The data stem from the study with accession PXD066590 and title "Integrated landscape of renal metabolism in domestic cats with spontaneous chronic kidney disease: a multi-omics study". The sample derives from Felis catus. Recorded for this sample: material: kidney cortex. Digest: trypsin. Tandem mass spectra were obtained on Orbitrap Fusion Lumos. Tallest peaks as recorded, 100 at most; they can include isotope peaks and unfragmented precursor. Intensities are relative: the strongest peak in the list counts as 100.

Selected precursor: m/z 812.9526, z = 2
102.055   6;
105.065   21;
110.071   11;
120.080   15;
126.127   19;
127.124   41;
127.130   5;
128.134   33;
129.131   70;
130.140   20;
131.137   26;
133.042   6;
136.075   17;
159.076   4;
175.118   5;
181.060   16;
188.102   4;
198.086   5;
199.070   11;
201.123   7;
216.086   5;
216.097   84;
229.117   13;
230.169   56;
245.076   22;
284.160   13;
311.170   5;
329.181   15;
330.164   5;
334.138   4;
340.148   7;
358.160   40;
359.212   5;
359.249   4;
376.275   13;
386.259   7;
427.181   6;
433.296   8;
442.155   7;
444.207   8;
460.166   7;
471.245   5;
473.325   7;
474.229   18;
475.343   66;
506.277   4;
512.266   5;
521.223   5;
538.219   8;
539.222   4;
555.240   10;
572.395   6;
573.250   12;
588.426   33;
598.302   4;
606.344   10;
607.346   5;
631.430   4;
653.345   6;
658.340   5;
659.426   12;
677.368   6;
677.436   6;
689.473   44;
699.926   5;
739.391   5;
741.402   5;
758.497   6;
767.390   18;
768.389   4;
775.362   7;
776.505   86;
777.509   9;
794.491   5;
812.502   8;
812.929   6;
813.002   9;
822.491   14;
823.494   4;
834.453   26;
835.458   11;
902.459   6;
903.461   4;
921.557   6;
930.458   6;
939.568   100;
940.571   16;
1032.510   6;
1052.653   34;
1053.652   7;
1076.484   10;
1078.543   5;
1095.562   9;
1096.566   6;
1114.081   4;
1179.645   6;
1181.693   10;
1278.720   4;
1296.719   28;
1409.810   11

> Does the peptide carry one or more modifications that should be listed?
Yes; a TMT 6/10/11-plex tag on K11.

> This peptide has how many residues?
Peptide length = 12 residues.

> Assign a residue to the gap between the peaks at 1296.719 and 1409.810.
With a residue mass of 113.084, leucine or isoleucine (L/I) matches the gap of 113.091.

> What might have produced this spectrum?
* SQIDELYSTIK[TMT6plex]V (near certain)

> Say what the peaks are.
939.568 y_6 | 776.505 y_5 | 216.097 b_2 | 129.131 tag reporter | 475.343 y_2 | 230.169 intact tag | 689.473 y_4 | 127.124 tag reporter | 358.160 internal IDE | 1052.653 y_7 | 588.426 y_3 | 128.134 tag reporter | 1296.719 y_9 | 131.137 tag reporter | 245.076 internal DE | 130.140 tag reporter | 126.127 tag reporter | 136.075 imm Y | 940.571 y_6 13C | 329.181 b_3 | 229.117 internal ID | 659.426 internal STIK[TMT6plex] | 573.250 b_5 | 1409.810 y_10 | 199.070 b_2-NH3 | 1181.693 y_8 | 555.240 b_5-H2O | 777.509 y_5 13C | 444.207 b_4 | 201.123 internal ID-CO | 1053.652 y_7 13C | 340.148 internal IDE-H2O | 572.395 internal TIK[TMT6plex] | 758.497 y_5-H2O | 427.181 b_4-NH3 | 102.055 imm E | 921.557 y_6-H2O | 471.245 internal IDEL | 311.170 b_3-H2O | 521.223 internal DELY | 198.086 b_2-H2O | 127.130 tag reporter | 188.102 a_2 | 1278.720 y_9-H2O

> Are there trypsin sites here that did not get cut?
Yes; the enzyme missed 1, after K11.